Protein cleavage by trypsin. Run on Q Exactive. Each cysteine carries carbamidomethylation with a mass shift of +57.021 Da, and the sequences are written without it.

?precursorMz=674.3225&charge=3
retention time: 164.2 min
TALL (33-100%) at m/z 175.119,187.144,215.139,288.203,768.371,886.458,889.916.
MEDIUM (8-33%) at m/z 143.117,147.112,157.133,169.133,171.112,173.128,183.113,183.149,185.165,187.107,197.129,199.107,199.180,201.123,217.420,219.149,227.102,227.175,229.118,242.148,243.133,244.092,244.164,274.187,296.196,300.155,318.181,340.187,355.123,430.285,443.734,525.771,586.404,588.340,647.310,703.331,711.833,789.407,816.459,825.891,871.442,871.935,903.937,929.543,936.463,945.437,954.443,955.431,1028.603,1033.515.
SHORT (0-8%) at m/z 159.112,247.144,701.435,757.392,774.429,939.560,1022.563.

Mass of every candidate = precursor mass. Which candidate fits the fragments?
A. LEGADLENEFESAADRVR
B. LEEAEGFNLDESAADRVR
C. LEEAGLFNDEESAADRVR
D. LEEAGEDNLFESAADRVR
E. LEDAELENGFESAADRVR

LEGADLENEFESAADRVR (A). Matched b and y ions: 13 for A, 7 for B, 7 for C, 8 for D and 8 for E.

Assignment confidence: firm
Peak assignments: y1+ (175.12), a2+ (215.14), b2+ (243.13), GAD internal (244.09), y2+ (274.19), b3+ (300.16), y3+ (430.29), y9++ (525.77), y11++ (647.31), y12++ (711.83), y7-NH3+ (757.39), y13++ (768.37), y7+ (774.43), y14++ (825.89), y16++ (889.92), y17-H2O++ (945.44), y17++ (954.44), y9-NH3+ (1033.52)